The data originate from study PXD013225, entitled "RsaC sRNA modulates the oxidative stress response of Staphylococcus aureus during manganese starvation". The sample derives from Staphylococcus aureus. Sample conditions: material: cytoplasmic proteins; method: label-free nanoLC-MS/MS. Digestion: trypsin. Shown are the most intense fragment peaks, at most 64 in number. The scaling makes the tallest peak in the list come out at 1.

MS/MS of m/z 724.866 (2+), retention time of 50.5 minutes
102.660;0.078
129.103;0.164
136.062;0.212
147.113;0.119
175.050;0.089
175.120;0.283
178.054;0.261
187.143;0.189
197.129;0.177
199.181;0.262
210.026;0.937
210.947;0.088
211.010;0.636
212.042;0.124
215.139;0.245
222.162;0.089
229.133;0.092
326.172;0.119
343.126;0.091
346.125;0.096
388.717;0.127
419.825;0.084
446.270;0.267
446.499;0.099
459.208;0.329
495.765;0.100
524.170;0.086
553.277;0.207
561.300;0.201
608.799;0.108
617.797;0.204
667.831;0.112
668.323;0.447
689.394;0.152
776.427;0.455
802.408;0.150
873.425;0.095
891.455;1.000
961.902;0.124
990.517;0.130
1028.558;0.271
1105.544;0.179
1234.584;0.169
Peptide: LTEDVN[+0.9840]SKDTAVR (prob. 50%) or ITEDVN[+0.9840]SKDTAVR (prob. 50%)
The sequence fits with Ile and with Leu.
Precursor neutral mass: 1447.717 Da
Peak assignments for the first candidate: 175.120 y1, 446.270 y4, 561.300 y5, 689.394 y6, 776.427 y7, 388.717 y7^2, 891.455 y8, 990.517 y9, 495.765 y9^2, 1105.544 y10, 553.277 y10^2, 1234.584 y11, 617.797 y11^2, 668.323 y12^2, 215.139 b2, 459.208 b4, 608.799 y11-H2O^2, 197.129 b2-H2O, 326.172 b3-H2O, 187.143 a2, 346.125 int TED